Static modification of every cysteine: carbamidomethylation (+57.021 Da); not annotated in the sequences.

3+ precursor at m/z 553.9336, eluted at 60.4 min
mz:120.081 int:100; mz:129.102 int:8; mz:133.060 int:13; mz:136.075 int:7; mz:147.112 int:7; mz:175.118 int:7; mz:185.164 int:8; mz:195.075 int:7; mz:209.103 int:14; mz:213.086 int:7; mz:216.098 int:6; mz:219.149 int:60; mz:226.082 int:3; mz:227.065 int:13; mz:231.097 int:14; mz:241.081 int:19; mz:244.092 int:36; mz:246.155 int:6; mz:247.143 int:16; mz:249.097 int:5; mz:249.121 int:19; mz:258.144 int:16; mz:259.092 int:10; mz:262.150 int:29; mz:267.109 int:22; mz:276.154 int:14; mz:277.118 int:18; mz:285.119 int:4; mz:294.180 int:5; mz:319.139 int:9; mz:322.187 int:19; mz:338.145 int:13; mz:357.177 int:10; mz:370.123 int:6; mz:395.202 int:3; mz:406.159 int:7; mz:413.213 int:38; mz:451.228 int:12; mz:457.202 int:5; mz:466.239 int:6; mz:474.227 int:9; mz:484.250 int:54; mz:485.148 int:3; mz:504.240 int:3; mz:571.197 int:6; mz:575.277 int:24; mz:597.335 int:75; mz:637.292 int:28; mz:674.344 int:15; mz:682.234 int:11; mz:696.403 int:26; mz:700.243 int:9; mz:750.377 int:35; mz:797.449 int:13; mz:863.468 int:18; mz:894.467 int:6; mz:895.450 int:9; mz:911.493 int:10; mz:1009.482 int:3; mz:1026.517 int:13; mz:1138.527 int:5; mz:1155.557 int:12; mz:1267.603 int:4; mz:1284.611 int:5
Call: VFEEEDNTVIAHEK - 0.99
Elemental formula: C72H110N18O27; Theoretical neutral mass: 1658.7788 Da; Matched intensity: 66%; Protein match: Small ribosomal subunit protein mS40 (MEDL_67571, A0A8S3VE35); Taxon: Mytilus edulis; Measured neutral mass: 1658.779 Da; Residues whose order the peaks leave open: V1-F2
Marked peaks: 147.112 y1 | 276.154 y2 | 413.213 y3 | 484.250 y4 | 597.335 y5 | 696.403 y6 | 797.449 y7 | 911.493 y8 | 1026.517 y9 | 1155.557 y10 | 1284.611 y11 | 247.143 b2 | 129.102 y1-H2O | 258.144 y2-H2O | 395.202 y3-H2O | 466.239 y4-H2O | 894.467 y8-NH3 | 1009.482 y9-NH3 | 1138.527 y10-NH3 | 219.149 a2 | 209.103 AH internal | 216.098 NT internal | 231.097 EE-CO internal | 241.081 EE-H2O internal | 249.097 HE-H2O internal | 249.121 FE-CO internal | 259.092 EE internal | 267.109 HE internal | 277.118 FE internal | 322.187 IAH internal | 338.145 AHE internal | 406.159 FEE internal | 451.228 IAHE internal | 120.081 imm. F

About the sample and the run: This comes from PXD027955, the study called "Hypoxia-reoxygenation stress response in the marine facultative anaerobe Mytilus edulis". Taxon: Mytilus edulis. Recorded for this sample: material: digestive gland mitochondria; extract: phosphoprotein enrichment; treatment: normoxic control. Proteolysis was carried out with trypsin. The data come from Q Exactive.